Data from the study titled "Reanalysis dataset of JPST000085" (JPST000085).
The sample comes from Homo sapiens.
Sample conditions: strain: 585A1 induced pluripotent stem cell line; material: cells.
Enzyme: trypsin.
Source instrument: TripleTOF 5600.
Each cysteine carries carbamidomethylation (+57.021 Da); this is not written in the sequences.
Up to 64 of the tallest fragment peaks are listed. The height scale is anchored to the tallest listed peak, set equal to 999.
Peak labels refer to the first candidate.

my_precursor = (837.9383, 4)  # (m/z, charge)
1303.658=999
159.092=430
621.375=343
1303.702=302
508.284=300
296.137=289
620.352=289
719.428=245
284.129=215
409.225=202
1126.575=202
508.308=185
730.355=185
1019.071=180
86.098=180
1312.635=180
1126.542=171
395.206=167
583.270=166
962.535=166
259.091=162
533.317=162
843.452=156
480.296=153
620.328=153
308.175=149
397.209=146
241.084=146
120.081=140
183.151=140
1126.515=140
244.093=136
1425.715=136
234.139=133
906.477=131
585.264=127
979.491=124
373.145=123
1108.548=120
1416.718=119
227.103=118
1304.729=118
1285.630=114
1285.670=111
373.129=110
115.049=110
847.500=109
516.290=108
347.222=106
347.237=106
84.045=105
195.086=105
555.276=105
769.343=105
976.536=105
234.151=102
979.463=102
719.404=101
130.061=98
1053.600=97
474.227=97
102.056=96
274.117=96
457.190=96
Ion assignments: 347.22 is y3, 533.32 is y4, 620.33 is y5, 719.40 is y6, 1303.66 is y11, 1416.72 is y12, 1019.07 is y18(2+), 115.05 is b2, 244.09 is b3, 373.13 is b4, 583.27 is b6, 979.46 is b10, 1126.54 is b11, 1312.64 is b12, 1425.72 is b13, 516.29 is y4-NH3, 1285.63 is y11-H2O, 1108.55 is b11-H2O, 555.28 is a6, 296.14 is int TGH, 397.21 is int LPEG, 457.19 is int PTEE, 730.36 is int PEGLFW, 84.05 is immonium E-H2O, 86.10 is immonium L/I, 102.06 is immonium E, 120.08 is immonium F, 159.09 is immonium W
Proposed peptide: GGEEPLPEGLFWLLVTGHIPTEEQVSWLSK
Probability: 0.90
PTMs: none
Precursor error: +4.9 ppm
Intensity explained: 47%
Bond coverage: 14 of 29
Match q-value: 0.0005
Protein match: Citrate synthase, mitochondrial (CS, O75390)
Location: 110-139
Observed mass: 3347.724 Da
Order not fixed by the main ion series: P5-L6, P7-L10, L14-H18, P20-Q24, L28-K30